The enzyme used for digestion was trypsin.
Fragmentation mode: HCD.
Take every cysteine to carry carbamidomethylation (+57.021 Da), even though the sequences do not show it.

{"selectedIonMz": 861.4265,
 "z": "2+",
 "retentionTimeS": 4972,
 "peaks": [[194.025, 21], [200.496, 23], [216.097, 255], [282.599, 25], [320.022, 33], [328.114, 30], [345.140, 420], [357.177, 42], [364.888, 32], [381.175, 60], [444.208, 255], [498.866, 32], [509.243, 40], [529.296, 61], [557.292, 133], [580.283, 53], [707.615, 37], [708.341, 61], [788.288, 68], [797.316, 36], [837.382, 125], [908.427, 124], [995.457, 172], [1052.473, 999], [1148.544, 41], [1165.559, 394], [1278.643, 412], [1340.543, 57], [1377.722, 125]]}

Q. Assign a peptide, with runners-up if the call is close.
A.
* SQEVLIGSAEQAGGGYR | near certain, 99%

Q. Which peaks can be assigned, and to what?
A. 216.097 = b2 | 328.114 = b3-NH3 | 345.140 = b3 | 357.177 = internal-QEV | 444.208 = b4 | 509.243 = y5 | 529.296 = a5 | 557.292 = b5 | 580.283 = y6 | 708.341 = y7 | 837.382 = y8 | 908.427 = y9 | 995.457 = y10 | 1052.473 = y11 | 1165.559 = y12 | 1278.643 = y13 | 1377.722 = y14

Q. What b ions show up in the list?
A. b2, b3, b4 and b5.